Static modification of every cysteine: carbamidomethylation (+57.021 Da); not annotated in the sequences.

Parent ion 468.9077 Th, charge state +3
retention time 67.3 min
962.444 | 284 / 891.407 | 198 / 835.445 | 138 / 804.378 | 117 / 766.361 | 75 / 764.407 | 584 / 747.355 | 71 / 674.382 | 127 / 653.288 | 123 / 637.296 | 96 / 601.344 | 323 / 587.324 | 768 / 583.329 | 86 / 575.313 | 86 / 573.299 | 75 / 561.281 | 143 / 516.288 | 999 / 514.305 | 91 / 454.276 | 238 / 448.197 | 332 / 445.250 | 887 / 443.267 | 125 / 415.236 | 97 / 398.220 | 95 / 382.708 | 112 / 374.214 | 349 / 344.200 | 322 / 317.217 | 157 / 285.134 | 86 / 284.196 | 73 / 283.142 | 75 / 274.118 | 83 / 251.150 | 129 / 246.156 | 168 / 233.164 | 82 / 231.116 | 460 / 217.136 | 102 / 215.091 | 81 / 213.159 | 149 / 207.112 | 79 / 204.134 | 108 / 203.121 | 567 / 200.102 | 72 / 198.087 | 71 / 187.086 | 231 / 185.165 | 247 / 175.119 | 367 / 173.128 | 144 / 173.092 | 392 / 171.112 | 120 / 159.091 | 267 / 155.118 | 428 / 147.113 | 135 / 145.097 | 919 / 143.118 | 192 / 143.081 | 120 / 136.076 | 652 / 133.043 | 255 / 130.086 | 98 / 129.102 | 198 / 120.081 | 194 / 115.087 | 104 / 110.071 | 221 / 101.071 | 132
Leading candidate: VMIVASGCAAAQAR
Certainty: toss-up, 50%
Next best: VMLVASGCAAAQAR (toss-up, 50%)
Observed mass: 1403.701 Da
Labelled peaks for the leading candidate:
962.444 | 284 <y10> / 891.407 | 198 <y9> / 835.445 | 138 <none> / 804.378 | 117 <y8> / 766.361 | 75 <none> / 764.407 | 584 <none> / 747.355 | 71 <y7> / 674.382 | 127 <none> / 653.288 | 123 <none> / 637.296 | 96 <none> / 601.344 | 323 <none> / 587.324 | 768 <y6> / 583.329 | 86 <b6-H2O> / 575.313 | 86 <none> / 573.299 | 75 <none> / 561.281 | 143 <none> / 516.288 | 999 <y5> / 514.305 | 91 <b5> / 454.276 | 238 <none> / 448.197 | 332 <none> / 445.250 | 887 <y4> / 443.267 | 125 <b4> / 415.236 | 97 <int. MIVA> / 398.220 | 95 <none> / 382.708 | 112 <none> / 374.214 | 349 <y3> / 344.200 | 322 <b3> / 317.217 | 157 <none> / 285.134 | 86 <none> / 284.196 | 73 <int. IVA> / 283.142 | 75 <none> / 274.118 | 83 <none> / 251.150 | 129 <none> / 246.156 | 168 <y2> / 233.164 | 82 <none> / 231.116 | 460 <b2> / 217.136 | 102 <none> / 215.091 | 81 <none> / 213.159 | 149 <int. IV> / 207.112 | 79 <none> / 204.134 | 108 <none> / 203.121 | 567 <a2> / 200.102 | 72 <int. AQ> / 198.087 | 71 <none> / 187.086 | 231 <none> / 185.165 | 247 <int. IV-CO> / 175.119 | 367 <y1> / 173.128 | 144 <none> / 173.092 | 392 <none> / 171.112 | 120 <int. VA> / 159.091 | 267 <none> / 155.118 | 428 <none> / 147.113 | 135 <none> / 145.097 | 919 <none> / 143.118 | 192 <int. VA-CO> / 143.081 | 120 <int. AA> / 136.076 | 652 <none> / 133.043 | 255 <immonium C(cam)> / 130.086 | 98 <none> / 129.102 | 198 <none> / 120.081 | 194 <none> / 115.087 | 104 <int. AA-CO> / 110.071 | 221 <none> / 101.071 | 132 <immonium Q>

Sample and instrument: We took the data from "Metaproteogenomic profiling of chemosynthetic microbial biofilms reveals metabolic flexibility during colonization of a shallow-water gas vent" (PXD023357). Conditions of this sample: organism: microbial mat metagenome (Epsilon- and Gammaproteobacteria); material: filamentous microbial biofilm; setting: shallow-water marine gas vent, about 3 m depth; extract: total protein, Laemmli buffer and urea, in-gel trypsin digest; method: label-free nanoLC-MS/MS, C18, Q Exactive HF, data-dependent acquisition. Proteins were digested with trypsin.